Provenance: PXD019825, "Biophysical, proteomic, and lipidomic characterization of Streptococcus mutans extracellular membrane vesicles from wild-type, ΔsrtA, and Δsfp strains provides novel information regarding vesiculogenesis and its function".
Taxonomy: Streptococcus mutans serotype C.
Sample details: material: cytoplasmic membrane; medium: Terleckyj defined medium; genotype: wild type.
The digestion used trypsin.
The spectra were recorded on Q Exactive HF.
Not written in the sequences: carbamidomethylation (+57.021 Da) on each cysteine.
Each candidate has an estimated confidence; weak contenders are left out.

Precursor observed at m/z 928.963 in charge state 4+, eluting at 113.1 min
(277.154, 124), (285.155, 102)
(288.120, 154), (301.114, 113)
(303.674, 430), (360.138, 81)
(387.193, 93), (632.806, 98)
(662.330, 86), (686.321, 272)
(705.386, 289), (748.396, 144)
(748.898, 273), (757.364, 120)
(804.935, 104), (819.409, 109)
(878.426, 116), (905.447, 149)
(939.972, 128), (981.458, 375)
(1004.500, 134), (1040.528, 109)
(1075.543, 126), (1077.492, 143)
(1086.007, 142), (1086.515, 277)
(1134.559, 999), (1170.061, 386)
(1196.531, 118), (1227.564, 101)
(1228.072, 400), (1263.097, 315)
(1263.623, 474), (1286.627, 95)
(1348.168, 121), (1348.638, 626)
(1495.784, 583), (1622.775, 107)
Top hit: LYENGINTLGIADAPYEQLSQGLRDHLTEYYR (prob. 90%)
Modified residues: none
Monoisotopic mass: 3711.8169 Da
Matched intensity: 41%
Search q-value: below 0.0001
Source protein: ATP-grasp domain-containing protein (IGS65_001745, A0AAX1K3A0)
Location: 25-56
Protein's organism: Streptococcus mutans
Stretches of unproven order: L1-Y2, E3-T8, P15-Y16, Q18-L19, S20-R32
Matched peaks:
mz,ion
277.15,b2
285.16,int(NGI)
301.11,int(ENG)
819.41,y13(2+)
905.45,b8
939.97,y15(2+)
1004.50,y16(2+)
1075.54,b10
1134.56,y18(2+)
1170.06,y19(2+)
1227.56,y20(2+)
1263.10,y21(2+)
1348.17,y23(2+)
1348.64,y10-NH3